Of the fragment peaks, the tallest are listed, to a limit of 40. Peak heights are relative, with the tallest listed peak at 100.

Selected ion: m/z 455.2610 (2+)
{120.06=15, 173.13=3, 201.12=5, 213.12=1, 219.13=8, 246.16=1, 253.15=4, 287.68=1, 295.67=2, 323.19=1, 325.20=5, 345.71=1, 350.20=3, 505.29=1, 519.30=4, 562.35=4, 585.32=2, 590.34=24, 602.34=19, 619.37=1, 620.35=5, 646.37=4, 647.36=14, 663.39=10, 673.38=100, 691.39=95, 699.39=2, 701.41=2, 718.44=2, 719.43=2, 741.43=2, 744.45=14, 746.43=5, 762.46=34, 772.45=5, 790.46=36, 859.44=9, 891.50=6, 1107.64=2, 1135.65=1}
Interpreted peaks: y2 +VT 219.13, y6 585.32, y7 +R 741.43, b3 +APR 325.20, b5 +PP 519.30, b6 +A 590.34, b6++ 295.67, b7 +T 691.39, b8 +V 790.46, y2-H2O 201.12, b7-H2O 673.38, b8-H2O 772.45, a6 562.35, a7 663.39, a8 762.46, int(PRPPAT) 620.35
First choice: APRPPATVT (prob. 99%)
Modified residues: none; Molecular formula: C40H68N12O12; Calculated mass: 908.5080 Da; Explained intensity: 75%; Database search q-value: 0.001; Protein match: AP-1 complex subunit mu-1 (AP1M1, Q9BXS5); Organism: Homo sapiens; Observed mass: 908.507 Da; Stretches of unproven order: A1-P2

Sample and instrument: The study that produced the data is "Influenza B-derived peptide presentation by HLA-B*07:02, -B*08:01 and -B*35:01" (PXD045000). Organism of origin: Homo sapiens. Experimental condition: strain: C1R.B*07:02; material: B-lymphoblastoid cells; genotype: transfected with HLA-B*07:02; treatment: uninfected; extract: HLA class I peptides immunopurified with W6/32 antibody; fraction: pool 6. No protease was added before measurement. The instrument was Q Exactive.